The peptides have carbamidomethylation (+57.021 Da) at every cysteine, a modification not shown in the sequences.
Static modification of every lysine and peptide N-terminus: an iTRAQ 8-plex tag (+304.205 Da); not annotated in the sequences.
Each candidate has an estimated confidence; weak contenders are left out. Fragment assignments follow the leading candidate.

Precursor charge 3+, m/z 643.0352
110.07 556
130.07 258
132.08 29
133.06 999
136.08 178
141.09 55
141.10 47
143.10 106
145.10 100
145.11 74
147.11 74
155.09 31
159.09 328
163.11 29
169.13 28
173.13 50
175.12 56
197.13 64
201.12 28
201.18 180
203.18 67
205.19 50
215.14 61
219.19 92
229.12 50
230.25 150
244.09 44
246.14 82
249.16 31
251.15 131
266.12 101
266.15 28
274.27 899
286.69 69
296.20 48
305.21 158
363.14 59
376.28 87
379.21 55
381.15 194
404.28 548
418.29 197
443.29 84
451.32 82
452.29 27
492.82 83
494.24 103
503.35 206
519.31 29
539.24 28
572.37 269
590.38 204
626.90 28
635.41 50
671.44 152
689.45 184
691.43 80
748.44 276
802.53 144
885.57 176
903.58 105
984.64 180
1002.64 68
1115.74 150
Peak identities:
- y1, 133.06
- y2, 246.14
- b1, 404.28
- b2, 503.35
- b3, 590.38
- b4, 689.45
- b5, 802.53
- b6, 903.58
- b7, 1002.64
- b8, 1115.74
- b9++, 626.90
- b11++, 748.44
- y2-NH3, 229.12
- b3-H2O, 572.37
- b4-H2O, 671.44
- b6-H2O, 885.57
- b7-H2O, 984.64
- a1, 376.28
- internal TV-CO, 173.13
- internal LT-H2O, 197.13
- internal TV, 201.12
- internal LT, 215.14
- internal QD, 244.09
- internal LH, 251.15
- internal HQ, 266.12
- internal LHQ, 379.21
- internal HQD, 381.15
- internal LHQD, 494.24
- H immonium, 110.07
- W immonium, 159.09
- cleaved tag, 305.21
Interpretation: VVSVLTVLHQDWLN [secure]
Modifications: only the fixed ones
Intensity explained: 63%
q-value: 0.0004
Measured neutral mass: 1926.084 Da
Peptide ends: one end was not made by the enzyme

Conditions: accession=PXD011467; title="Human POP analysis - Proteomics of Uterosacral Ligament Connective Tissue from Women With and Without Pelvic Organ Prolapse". Sample origin: Homo sapiens. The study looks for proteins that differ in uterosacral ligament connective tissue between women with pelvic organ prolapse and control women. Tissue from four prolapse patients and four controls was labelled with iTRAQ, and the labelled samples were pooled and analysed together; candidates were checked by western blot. Sample details: material: uterosacral ligament connective tissue. The proteins had been digested by trypsin. Tandem mass spectra were obtained on Q Exactive.